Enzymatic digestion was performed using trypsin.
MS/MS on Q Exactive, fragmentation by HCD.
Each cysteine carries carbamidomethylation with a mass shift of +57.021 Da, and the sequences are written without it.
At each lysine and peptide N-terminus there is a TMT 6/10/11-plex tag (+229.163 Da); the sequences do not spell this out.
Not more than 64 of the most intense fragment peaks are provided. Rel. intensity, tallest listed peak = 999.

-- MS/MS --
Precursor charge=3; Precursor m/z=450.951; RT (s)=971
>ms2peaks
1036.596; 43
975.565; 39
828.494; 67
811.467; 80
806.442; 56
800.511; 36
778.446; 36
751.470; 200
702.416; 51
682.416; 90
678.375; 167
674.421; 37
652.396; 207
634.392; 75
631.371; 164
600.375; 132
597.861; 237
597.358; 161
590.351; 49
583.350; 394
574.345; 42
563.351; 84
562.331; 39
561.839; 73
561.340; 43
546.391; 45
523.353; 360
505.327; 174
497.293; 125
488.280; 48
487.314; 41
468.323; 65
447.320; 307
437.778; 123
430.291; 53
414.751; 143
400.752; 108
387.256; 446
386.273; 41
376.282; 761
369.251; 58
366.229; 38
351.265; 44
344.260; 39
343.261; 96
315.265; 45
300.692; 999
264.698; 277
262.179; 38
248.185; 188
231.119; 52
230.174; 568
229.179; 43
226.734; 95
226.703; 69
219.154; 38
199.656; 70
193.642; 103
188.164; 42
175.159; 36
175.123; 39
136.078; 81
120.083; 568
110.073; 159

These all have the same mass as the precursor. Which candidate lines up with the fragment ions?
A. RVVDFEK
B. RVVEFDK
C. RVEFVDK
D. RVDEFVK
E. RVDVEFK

Choose E, RVDVEFK.

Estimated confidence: 99%
Fragment assignments: 300.692 is b3++, 376.282 is y1, 230.174 is tag ion, 120.083 is immonium F, 583.350 is b3-NH3, 523.353 is y2, 652.396 is y3, 751.470 is y4, 414.751 is b5++, 600.375 is b3, 193.642 is b1++, 682.416 is b4-NH3, 811.467 is b5-NH3, 634.392 is y3-H2O, 828.494 is b5, 468.323 is b2-NH3, 488.280 is b6++, 386.273 is b1, 975.565 is b6, 262.179 is y2++